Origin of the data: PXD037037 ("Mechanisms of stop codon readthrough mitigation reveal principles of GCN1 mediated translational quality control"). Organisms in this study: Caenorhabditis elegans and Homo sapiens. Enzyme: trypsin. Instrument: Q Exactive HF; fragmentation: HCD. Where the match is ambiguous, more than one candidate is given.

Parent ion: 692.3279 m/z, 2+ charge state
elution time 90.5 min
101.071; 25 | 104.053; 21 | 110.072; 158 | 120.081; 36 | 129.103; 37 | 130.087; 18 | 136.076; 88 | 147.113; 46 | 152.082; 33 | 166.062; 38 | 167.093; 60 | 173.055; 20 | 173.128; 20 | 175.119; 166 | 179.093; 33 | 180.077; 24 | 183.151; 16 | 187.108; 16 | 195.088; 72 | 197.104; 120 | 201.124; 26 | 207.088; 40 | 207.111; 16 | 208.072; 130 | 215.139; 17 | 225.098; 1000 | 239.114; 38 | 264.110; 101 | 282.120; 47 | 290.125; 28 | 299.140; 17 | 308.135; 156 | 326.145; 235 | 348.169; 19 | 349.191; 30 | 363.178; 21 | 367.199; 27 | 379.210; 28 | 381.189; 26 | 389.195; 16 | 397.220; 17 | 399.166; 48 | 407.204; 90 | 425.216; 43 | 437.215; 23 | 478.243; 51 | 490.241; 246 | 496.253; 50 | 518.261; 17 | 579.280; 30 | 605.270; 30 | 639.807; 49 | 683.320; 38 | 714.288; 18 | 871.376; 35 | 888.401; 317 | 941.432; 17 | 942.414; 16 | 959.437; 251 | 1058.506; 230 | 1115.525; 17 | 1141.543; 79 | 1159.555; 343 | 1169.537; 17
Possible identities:
1) SHTVAPWDWER	0.99
Chemical formula: C63H86N18O18
Precursor error: +3.2 ppm
Share of listed intensity explained: 77%
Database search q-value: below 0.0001
From protein: Cytochrome c oxidase subunit 4 (CELE_F36A2.7, P90860)
Location: 114-124
Precursor neutral mass: 1382.641 Da
Assigned peaks: imm(H) = 110.072, int. TV-CO = 173.128, y1 = 175.119, a2 = 197.104, int. TV = 201.124, b2-H2O = 207.088, b2 = 225.098, int. HT = 239.114, b3-H2O = 308.135, b3 = 326.145, b7-H2O²⁺ = 381.189, a4 = 397.220, int. PWD = 399.166, b4-H2O = 407.204, b4 = 425.216, b5-H2O = 478.243, y3 = 490.241, b5 = 496.253, y4 = 605.270, y10-H2O²⁺ = 639.807, precursor-H2O²⁺ = 683.320, int. PWDWE = 714.288, y6-NH3 = 871.376, y6 = 888.401, y7-H2O = 941.432, y7-NH3 = 942.414, y7 = 959.437, y8 = 1058.506, y9-H2O = 1141.543, y9 = 1159.555